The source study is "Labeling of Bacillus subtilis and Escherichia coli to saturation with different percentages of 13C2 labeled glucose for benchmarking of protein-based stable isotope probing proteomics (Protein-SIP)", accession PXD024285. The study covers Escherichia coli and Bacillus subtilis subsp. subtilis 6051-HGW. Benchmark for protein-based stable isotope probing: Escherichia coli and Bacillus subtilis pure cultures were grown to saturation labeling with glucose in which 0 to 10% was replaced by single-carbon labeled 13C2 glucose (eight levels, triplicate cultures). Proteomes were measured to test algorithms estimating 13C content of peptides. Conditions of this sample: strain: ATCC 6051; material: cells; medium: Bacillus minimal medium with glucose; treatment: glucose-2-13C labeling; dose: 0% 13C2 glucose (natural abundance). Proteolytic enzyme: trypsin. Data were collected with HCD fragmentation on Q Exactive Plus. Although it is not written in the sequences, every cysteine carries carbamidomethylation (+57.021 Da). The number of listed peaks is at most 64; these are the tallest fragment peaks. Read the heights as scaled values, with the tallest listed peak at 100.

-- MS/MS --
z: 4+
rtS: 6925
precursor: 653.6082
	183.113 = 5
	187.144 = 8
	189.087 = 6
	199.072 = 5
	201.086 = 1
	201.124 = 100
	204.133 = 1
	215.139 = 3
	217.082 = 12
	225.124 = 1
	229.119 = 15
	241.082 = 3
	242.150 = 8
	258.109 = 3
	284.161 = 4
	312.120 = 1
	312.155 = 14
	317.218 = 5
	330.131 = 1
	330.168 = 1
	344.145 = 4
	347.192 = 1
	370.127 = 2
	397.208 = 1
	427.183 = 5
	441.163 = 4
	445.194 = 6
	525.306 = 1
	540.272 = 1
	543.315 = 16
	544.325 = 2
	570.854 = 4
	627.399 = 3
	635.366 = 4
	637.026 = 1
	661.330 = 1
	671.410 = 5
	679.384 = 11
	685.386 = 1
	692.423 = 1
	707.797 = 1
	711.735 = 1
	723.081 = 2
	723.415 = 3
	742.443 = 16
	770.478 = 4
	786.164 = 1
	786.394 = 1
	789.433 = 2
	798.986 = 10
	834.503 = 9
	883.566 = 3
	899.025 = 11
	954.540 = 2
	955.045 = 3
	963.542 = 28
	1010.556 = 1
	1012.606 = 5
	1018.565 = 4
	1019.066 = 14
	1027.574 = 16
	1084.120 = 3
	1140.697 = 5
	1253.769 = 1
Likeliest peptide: DIDTLQEEAITEIKEIVKPELGK, 0.99
Modified residues: none; Elemental formula: C115H195N27O41; Monoisotopic mass: 2610.4004 Da; Cleavages seen: 18 of 22; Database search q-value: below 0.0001
Fragment assignments: 187.144: TL-CO internal; 189.087: DT-CO internal; 199.072: DT-H2O internal; 201.086: EA internal; 201.124: a2; 204.133: y2; 215.139: TL internal; 217.082: DT internal; 229.119: b2; 242.150: LQ internal; 258.109: QE internal; 312.120: EEA-H2O internal; 312.155: IDT-H2O internal; 317.218: y3; 330.131: EEA internal; 330.168: IDT internal; 344.145: b3; 397.208: PELG internal; 427.183: b4-H2O; 445.194: b4; 525.306: y5-H2O; 540.272: b5-H2O; 543.315: y5; 570.854: y10++; 627.399: y11++; 671.410: y6; 685.386: y18+++; 723.081: y19+++; 723.415: y19+++ M+1; 742.443: y13++; 770.478: y7; 798.986: y14++; 834.503: y15++; 883.566: y8; 899.025: y16++; 954.540: y17-H2O++; 955.045: y17-H2O++ M+1; 963.542: y17++; 1012.606: y9; 1018.565: y18-H2O++; 1019.066: y18-NH3++; 1027.574: y18++; 1084.120: y19++; 1140.697: y10